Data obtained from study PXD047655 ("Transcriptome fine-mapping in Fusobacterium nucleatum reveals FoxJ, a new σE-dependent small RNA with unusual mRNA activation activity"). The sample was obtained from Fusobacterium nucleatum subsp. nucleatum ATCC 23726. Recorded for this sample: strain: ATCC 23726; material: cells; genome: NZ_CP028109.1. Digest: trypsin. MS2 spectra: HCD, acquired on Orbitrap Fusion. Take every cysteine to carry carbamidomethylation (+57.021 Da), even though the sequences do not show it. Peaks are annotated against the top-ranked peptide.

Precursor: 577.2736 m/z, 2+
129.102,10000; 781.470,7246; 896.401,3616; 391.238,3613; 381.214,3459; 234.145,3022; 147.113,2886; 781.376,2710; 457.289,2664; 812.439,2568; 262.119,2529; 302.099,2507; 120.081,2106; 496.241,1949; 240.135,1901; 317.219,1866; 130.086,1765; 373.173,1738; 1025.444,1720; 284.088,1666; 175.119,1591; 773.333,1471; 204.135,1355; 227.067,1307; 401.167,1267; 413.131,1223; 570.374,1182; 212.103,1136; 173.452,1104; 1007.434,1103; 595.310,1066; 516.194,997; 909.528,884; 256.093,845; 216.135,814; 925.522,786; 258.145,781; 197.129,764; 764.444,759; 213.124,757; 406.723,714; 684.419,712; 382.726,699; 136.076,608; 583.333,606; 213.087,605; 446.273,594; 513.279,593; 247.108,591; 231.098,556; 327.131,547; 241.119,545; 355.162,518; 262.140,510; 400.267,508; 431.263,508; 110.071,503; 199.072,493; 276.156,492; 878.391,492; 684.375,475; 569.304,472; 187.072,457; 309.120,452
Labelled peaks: 147.11 -> y1 +K, 234.15 -> y2 +S, 381.21 -> y3 +F, 496.24 -> y4 +D, 595.31 -> y5 +V, 781.38 -> y7 +GE, 896.40 -> y8 +N(deam), 1025.44 -> y9 +E, 258.15 -> b2 +KE, 373.17 -> b3 +N(deam), 773.33 -> b7, 1007.43 -> b9 +FS, 129.10 -> y1-H2O, 130.09 -> y1-NH3, 216.14 -> y2-H2O, 878.39 -> y8-H2O, 240.14 -> b2-H2O, 241.12 -> b2-NH3, 355.16 -> b3-H2O, 284.09 -> EN(deam)G-H2O internal, 302.10 -> EN(deam)G internal, 401.17 -> N(deam)GEV internal, 120.08 -> imm F
Peptide call: KEN(deam)GEVDFSK
Estimated probability: 0.99
Modified residues: deamidation on N3
Monoisotopic mass: 1152.5299 Da
Bonds covered: 8 of 9
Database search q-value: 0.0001
Protein match: Asparagine--tRNA ligase (asnS, Q8RH70)
Organism: Fusobacterium nucleatum
Neutral mass: 1152.533 Da